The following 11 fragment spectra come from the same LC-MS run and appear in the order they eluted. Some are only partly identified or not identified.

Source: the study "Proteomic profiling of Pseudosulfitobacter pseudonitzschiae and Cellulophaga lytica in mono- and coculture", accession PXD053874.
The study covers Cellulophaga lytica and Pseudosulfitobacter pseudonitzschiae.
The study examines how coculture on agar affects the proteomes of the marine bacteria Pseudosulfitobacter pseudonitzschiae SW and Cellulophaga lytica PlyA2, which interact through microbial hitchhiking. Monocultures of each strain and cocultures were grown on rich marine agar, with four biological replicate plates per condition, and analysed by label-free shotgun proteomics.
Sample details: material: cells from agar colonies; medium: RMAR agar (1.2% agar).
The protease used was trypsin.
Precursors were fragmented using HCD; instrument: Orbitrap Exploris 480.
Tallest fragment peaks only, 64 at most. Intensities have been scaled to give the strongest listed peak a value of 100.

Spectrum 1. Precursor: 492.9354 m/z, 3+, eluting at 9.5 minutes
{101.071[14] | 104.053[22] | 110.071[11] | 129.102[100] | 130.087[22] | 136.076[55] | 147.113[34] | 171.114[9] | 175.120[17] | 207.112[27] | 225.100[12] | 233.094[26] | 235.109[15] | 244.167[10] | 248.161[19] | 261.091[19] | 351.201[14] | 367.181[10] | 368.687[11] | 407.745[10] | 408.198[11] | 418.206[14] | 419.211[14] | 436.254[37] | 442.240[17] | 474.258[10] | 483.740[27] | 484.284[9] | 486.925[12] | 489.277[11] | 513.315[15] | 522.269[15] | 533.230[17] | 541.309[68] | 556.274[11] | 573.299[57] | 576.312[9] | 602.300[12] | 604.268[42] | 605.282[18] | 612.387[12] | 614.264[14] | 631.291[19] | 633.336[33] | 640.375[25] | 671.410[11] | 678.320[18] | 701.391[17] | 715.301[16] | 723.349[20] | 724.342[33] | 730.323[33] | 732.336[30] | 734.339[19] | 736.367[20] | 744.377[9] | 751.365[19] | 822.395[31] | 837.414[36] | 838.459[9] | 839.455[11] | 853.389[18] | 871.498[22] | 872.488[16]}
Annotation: 147.113 -> y1 +K, 736.367 -> y6, 368.687 -> y6^2, 837.414 -> y7 +T, 419.211 -> y7^2, 442.240 -> b4, 541.309 -> b5 +V, 640.375 -> b6 +V, 129.102 -> y1-H2O, 130.087 -> y1-NH3, 513.315 -> a5, 612.387 -> a6, 486.925 -> prec-H2O^3, 104.053 -> imm M
Peptide candidates:
* ERVGVVTSNKMEK | 0.90
Probable co-eluting peptide: KEMQNLQADNER [z=3] - 175.120 -> y1, 418.206 -> y3, 533.230 -> y4, 604.268 -> y5, 631.291 -> b5, 744.377 -> b6

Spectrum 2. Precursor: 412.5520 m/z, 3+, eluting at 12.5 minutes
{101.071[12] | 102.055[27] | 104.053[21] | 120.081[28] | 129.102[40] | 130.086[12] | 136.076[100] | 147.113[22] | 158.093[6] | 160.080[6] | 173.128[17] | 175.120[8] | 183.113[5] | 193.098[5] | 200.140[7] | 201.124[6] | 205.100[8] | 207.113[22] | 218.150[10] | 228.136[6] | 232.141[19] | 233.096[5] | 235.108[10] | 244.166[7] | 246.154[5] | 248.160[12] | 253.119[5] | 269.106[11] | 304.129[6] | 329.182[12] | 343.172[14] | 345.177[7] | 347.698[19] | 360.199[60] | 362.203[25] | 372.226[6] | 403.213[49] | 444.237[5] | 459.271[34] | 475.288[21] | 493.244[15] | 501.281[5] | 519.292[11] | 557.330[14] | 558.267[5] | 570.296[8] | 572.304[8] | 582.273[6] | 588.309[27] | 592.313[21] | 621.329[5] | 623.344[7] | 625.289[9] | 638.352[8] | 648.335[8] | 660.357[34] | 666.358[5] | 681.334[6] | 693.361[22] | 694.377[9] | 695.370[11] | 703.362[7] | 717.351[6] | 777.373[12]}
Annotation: 175.120 -> y1 +R, 232.141 -> y2 +G, 360.199 -> y3 +Q, 459.271 -> y4 +V, 588.309 -> y5 +E, 717.351 -> y6 +E, 200.140 -> b2 +AK, 372.226 -> b4 +AT, 519.292 -> b5 +F, 648.335 -> b6 +E, 777.373 -> b7 +E, 158.093 -> y1-NH3, 343.172 -> y3-NH3, 570.296 -> y5-H2O, 183.113 -> b2-NH3, 501.281 -> b5-H2O, 101.071 -> imm Q, 102.055 -> imm E, 120.081 -> imm F
Peptide candidates:
* AKATFEEVQGR | 0.98

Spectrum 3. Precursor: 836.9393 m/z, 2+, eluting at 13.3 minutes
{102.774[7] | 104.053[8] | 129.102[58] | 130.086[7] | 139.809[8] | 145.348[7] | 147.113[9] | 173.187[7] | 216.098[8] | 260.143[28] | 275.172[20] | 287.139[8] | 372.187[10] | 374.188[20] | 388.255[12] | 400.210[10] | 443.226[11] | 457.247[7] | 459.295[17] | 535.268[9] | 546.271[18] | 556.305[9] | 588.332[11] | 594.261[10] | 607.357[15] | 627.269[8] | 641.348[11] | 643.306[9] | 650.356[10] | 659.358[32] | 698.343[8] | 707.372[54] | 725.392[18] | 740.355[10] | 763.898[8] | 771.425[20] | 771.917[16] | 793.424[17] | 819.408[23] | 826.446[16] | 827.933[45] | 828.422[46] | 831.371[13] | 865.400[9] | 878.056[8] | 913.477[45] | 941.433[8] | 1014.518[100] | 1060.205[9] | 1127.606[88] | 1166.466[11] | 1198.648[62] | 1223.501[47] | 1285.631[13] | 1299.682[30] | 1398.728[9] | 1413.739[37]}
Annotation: 147.113 -> y1 +K, 275.172 -> y3 +GA, 388.255 -> y4 +L, 459.295 -> y5 +A, 588.332 -> y6 +E, 725.392 -> y7 +H, 826.446 -> y8 +T, 913.477 -> y9 +S, 457.247 -> y9^2, 1014.518 -> y10 +T, 1127.606 -> y11 +L, 1198.648 -> y12 +A, 1299.682 -> y13 +T, 650.356 -> y13^2, 1413.739 -> y14 +N, 707.372 -> y14^2, 771.425 -> y15^2 +K, 260.143 -> b2 +MK, 374.188 -> b3 +N, 546.271 -> b5 +TA, 659.358 -> b6 +L, 1285.631 -> b12, 643.306 -> b12^2, 1398.728 -> b13 +L, 763.898 -> b15^2 +GA, 129.102 -> y1-H2O, 130.086 -> y1-NH3, 641.348 -> b6-H2O, 827.933 -> prec-H2O^2, 828.422 -> prec-NH3^2, 216.098 -> internal-NT, 287.139 -> internal-NTA, 104.053 -> imm M
Peptide candidates:
* MKNTALTSTHEALGAK | 0.99

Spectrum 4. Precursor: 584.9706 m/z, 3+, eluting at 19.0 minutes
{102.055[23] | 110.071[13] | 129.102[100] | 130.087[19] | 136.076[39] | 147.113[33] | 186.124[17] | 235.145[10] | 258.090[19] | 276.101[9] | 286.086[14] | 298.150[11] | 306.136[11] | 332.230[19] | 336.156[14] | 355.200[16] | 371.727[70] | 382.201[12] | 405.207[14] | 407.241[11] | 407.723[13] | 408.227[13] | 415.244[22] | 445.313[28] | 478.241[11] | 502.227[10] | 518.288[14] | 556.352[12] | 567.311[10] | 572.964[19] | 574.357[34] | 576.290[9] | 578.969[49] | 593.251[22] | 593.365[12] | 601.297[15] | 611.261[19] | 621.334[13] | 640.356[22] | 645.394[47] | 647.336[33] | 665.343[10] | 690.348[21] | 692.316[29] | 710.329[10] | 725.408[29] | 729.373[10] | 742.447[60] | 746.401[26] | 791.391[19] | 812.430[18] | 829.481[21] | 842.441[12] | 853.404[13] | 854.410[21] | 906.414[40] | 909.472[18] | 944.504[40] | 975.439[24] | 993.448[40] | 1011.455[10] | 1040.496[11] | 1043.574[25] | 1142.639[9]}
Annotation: 147.113 -> y1 +K, 332.230 -> y3 +GK, 445.313 -> y4 +I, 574.357 -> y5 +E, 645.394 -> y6 +A, 742.447 -> y7 +P, 371.727 -> y7^2, 829.481 -> y8 +S, 415.244 -> y8^2, 944.504 -> y9 +D, 1043.574 -> y10 +V, 1142.639 -> y11 +V, 640.356 -> y12^2 +H, 725.408 -> y14^2 +GI, 812.430 -> y15^2 +C[+71.0371], 611.261 -> b5, 306.136 -> b5^2, 710.329 -> b6 +V, 405.207 -> b7^2 +V, 1011.455 -> b9 +DS, 129.102 -> y1-H2O, 130.087 -> y1-NH3, 286.086 -> b2-H2O, 593.251 -> b5-H2O, 692.316 -> b6-H2O, 791.391 -> b7-H2O, 906.414 -> b8-H2O, 993.448 -> b9-H2O, 102.055 -> a1, 276.101 -> a2, 578.969 -> prec-H2O^3, 186.124 -> internal-GK, 407.241 -> internal-GIHV, 110.071 -> imm H
Peptide candidates:
* EC[+71.0371]GIHVVDSPAEIGKK | 0.90

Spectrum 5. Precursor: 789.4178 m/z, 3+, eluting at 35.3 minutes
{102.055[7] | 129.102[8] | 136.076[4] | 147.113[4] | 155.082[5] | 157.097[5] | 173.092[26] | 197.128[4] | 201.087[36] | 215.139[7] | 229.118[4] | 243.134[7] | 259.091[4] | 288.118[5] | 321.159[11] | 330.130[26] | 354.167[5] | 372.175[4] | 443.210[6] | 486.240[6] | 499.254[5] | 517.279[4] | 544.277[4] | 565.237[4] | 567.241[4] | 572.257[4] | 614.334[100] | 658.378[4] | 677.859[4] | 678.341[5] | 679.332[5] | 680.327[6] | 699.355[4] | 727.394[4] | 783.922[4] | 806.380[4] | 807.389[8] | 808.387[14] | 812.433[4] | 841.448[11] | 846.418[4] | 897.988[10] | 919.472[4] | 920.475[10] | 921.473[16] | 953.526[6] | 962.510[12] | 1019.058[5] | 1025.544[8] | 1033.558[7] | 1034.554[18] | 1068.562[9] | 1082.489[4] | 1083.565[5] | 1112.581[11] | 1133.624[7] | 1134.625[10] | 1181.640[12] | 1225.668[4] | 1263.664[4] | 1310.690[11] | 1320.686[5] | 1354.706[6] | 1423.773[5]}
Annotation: 147.113 -> y1 +K, 321.159 -> y2 +C[+71.0371], 517.279 -> y4 +PV, 614.334 -> y5 +P, 1025.544 -> y9, 1112.581 -> y10 +S, 1225.668 -> y11 +I, 1354.706 -> y12 +E, 677.859 -> y12^2, 727.394 -> y13^2 +V, 841.448 -> y15^2 +DL, 897.988 -> y16^2 +L, 962.510 -> y17^2 +E, 1019.058 -> y18^2 +L, 1083.565 -> y19^2 +E, 201.087 -> b2 +AE, 330.130 -> b3 +E, 443.210 -> b4 +L, 572.257 -> b5 +E, 783.922 -> b14^2, 129.102 -> y1-H2O, 173.092 -> a2, 197.128 -> internal-PV, 215.139 -> internal-EL-CO, 229.118 -> internal-LD, 243.134 -> internal-EL, 259.091 -> internal-EE, 354.167 -> internal-EEL-H2O, 372.175 -> internal-EEL, 102.055 -> imm E
Peptide candidates:
* AEELELDLVEISPKADPPVC[+71.0371]K | 0.90

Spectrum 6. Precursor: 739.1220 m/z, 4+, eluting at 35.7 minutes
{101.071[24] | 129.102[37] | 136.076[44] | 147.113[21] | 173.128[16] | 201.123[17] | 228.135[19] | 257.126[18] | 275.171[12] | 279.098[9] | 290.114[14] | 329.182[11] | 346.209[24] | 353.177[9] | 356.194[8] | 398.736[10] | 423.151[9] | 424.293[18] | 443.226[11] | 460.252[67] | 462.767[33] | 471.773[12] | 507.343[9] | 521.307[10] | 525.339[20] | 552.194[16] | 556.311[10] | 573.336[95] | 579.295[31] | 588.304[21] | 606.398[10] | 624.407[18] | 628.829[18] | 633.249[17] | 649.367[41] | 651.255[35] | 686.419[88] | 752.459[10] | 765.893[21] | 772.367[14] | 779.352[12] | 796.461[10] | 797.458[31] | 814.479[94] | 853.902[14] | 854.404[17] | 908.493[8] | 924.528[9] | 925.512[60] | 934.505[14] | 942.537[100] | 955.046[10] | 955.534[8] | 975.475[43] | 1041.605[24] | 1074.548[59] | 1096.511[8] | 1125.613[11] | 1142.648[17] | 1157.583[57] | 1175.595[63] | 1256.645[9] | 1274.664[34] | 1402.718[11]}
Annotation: 147.113 -> y1 +K, 521.307 -> y5, 649.367 -> y7 +GA, 934.505 -> y10 +GDI, 772.367 -> b13^2, 853.902 -> b14^2 +Y, 1096.511 -> b19^2, 129.102 -> y1-H2O, 101.071 -> imm Q, 136.076 -> imm Y, 854.404 -> b14^2+i
Peptide candidates:
* IYQMHSNKQNAIDYIEAGDIGAAVGFK | 0.90
Probable co-eluting peptide: GSYDEVKPVVTVQQILNAQK [z=3] - 275.171 -> y2, 346.209 -> y3, 423.151 -> b4, 460.252 -> y4, 552.194 -> b5, 573.336 -> y5, 686.419 -> y6, 779.352 -> b7, 814.479 -> y7, 942.537 -> y8, 975.475 -> b9, 1041.605 -> y9, 1074.548 -> b10, 1142.648 -> y10, 1175.595 -> b11, 1274.664 -> b12, 1402.718 -> b13

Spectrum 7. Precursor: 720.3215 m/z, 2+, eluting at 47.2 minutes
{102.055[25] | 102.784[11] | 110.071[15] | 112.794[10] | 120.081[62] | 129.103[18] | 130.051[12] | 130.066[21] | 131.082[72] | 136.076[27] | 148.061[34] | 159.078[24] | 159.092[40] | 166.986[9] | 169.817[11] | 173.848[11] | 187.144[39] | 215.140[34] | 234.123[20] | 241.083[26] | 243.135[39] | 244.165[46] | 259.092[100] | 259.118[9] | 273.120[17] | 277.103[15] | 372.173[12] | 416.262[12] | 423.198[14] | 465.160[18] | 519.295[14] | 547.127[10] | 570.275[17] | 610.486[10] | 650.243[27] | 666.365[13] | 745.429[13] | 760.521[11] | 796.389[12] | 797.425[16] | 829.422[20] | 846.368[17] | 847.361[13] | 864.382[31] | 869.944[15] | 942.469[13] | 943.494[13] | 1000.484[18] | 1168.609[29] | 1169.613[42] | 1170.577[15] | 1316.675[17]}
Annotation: 148.061 -> y1 +E, 277.103 -> y2 +E, 215.140 -> b2 +TI, 864.382 -> b7, 130.051 -> y1-H2O, 259.092 -> y2-H2O, 372.173 -> y3-H2O, 846.368 -> b7-H2O, 847.361 -> b7-NH3, 187.144 -> a2, 465.160 -> internal-WM(ox)M, 102.055 -> imm E, 159.092 -> imm W
Peptide candidates:
* TIWM(ox)MNAWLEE | 0.50
* TIWMM(ox)NAWLEE | 0.40
The fragments leave the site open.

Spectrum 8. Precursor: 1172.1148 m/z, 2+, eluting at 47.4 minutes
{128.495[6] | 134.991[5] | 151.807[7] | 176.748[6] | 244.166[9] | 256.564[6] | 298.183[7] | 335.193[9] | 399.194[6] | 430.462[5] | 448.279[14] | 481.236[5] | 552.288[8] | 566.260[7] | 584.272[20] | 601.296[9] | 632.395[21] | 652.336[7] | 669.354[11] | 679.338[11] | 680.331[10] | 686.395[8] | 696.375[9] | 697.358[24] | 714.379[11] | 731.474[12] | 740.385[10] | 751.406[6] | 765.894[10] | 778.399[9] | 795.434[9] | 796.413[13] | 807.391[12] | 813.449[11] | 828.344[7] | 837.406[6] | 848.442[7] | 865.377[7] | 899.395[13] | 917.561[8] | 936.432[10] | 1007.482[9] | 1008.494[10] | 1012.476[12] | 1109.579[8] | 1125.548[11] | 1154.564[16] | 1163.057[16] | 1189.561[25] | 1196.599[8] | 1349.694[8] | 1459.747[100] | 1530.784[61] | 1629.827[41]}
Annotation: 335.193 -> y3 +TSK, 448.279 -> y4 +I, 632.395 -> y6 +AL, 731.474 -> y7 +V, 917.561 -> y8 +W, 1459.747 -> y13, 1530.784 -> y14 +A, 765.894 -> y14^2, 601.296 -> b6, 714.379 -> b7 +L, 813.449 -> b8 +V, 584.272 -> b6-NH3, 696.375 -> b7-H2O, 697.358 -> b7-NH3, 795.434 -> b8-H2O, 796.413 -> b8-NH3
Peptide candidates:
* TTLGNNLVAPDTNDWVALITSK | 0.90

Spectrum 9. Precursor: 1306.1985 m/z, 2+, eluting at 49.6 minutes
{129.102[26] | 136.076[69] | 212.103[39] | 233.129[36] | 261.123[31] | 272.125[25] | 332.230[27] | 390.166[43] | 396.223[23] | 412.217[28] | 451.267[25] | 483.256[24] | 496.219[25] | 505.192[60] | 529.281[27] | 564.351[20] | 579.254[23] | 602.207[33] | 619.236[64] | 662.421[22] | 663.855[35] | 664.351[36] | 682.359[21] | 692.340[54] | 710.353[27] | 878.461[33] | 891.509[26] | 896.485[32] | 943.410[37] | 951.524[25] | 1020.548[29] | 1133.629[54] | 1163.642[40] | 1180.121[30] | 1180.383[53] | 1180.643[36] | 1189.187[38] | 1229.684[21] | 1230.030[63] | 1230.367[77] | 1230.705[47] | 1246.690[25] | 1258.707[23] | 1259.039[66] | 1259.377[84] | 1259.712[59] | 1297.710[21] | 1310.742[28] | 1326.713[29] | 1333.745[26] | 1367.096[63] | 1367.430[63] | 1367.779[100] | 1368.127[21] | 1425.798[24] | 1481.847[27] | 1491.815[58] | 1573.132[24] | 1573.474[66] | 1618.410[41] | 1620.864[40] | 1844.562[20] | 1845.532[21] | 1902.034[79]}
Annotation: 451.267 -> y3 +YLR, 564.351 -> y4 +L, 891.509 -> y7 +NNV, 1020.548 -> y8 +E, 1133.629 -> y9 +L, 1333.745 -> y11 +TV, 1491.815 -> y13 +GT, 1620.864 -> y14 +E, 1902.034 -> y17 +PAL, 951.524 -> y17^2, 710.353 -> b7, 692.340 -> b7-H2O, 682.359 -> a7, 136.076 -> imm Y
Peptide candidates:
* IGAFGYTPALEGTTVLENNVLYLR | 0.90

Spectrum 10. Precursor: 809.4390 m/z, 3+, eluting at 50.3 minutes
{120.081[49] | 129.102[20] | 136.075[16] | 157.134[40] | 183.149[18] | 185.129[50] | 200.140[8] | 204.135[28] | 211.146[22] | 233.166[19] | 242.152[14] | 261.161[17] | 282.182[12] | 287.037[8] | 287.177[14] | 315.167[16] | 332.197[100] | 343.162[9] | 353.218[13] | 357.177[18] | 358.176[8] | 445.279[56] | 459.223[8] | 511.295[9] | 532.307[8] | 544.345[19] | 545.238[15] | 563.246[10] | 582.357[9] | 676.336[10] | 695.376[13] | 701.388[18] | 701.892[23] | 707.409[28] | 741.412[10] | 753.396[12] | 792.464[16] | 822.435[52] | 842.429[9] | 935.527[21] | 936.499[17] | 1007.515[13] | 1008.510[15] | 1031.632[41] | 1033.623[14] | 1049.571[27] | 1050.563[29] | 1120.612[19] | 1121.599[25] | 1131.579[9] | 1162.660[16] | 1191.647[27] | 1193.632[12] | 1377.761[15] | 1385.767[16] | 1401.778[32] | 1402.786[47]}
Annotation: 204.135 -> y2 +GK, 544.345 -> y5 +VLQ, 707.409 -> y6 +Y, 822.435 -> y7 +D, 935.527 -> y8 +L, 1049.571 -> y9 +N, 1120.612 -> y10 +A, 1191.647 -> y11 +A, 1401.778 -> y13 +PL, 701.388 -> y13^2, 1121.599 -> y21^2, 185.129 -> b2 +AI, 332.197 -> b3 +F, 445.279 -> b4 +I, 532.307 -> b5 +S, 1377.761 -> b14, 129.102 -> y1-H2O, 315.167 -> y3-NH3, 936.499 -> b9-H2O, 1007.515 -> b10-H2O, 157.134 -> a2, 183.149 -> internal-PL-CO, 211.146 -> internal-PL, 233.166 -> internal-IF-CO, 242.152 -> internal-LQ, 261.161 -> internal-IF, 282.182 -> internal-APL, 343.162 -> internal-NLD, 353.218 -> internal-APLA, 120.081 -> imm F, 136.075 -> imm Y, 701.892 -> y13^2+i, 1008.510 -> b10-H2O+i, 1402.786 -> y13+i
Peptide candidates:
* AIFISGYTTAPLAANLDYVLQGK | 0.99

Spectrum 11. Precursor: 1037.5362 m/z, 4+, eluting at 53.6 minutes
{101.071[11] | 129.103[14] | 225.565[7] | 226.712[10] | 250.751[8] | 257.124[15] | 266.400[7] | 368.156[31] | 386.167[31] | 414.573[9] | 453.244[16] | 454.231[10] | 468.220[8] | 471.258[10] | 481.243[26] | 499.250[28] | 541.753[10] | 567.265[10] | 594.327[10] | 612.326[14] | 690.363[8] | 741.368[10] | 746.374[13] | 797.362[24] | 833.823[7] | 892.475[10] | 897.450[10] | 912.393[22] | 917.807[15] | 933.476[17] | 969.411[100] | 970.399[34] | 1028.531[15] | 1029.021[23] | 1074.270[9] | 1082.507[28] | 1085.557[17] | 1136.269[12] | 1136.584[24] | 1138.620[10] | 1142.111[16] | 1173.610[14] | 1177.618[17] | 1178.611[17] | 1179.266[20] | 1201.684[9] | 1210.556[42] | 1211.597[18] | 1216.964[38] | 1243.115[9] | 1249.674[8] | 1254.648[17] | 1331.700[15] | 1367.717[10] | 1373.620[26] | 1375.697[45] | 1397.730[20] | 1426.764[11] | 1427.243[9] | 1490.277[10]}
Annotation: 567.265 -> y4, 797.362 -> y6 +TE, 912.393 -> y7 +D, 969.411 -> y8 +G, 1082.507 -> y9 +L, 541.753 -> y9^2, 1210.556 -> y11 +GA, 1373.620 -> y12 +Y, 1029.021 -> y18^2, 1085.557 -> y19^2 +L, 1142.111 -> y20^2 +L, 1177.618 -> y21^2 +A, 1375.697 -> y25^2, 1490.277 -> y27^2 +QT, 1136.269 -> y31^3, 1179.266 -> y32^3 +E, 1216.964 -> y33^3 +L, 1254.648 -> y34^3 +I, 386.167 -> b4, 499.250 -> b5 +I, 612.326 -> b6 +L, 741.368 -> b7 +E, 1397.730 -> b13, 897.450 -> b17^2, 368.156 -> b4-H2O, 481.243 -> b5-H2O, 594.327 -> b6-H2O, 690.363 -> b13-H2O^2, 471.258 -> a5, 257.124 -> internal-GAQ, 468.220 -> internal-PGNQA, 101.071 -> imm Q
Peptide candidates:
* EGAQILEDALKQTPGNQALLSQLKNIYGALGDTENFMR | 0.90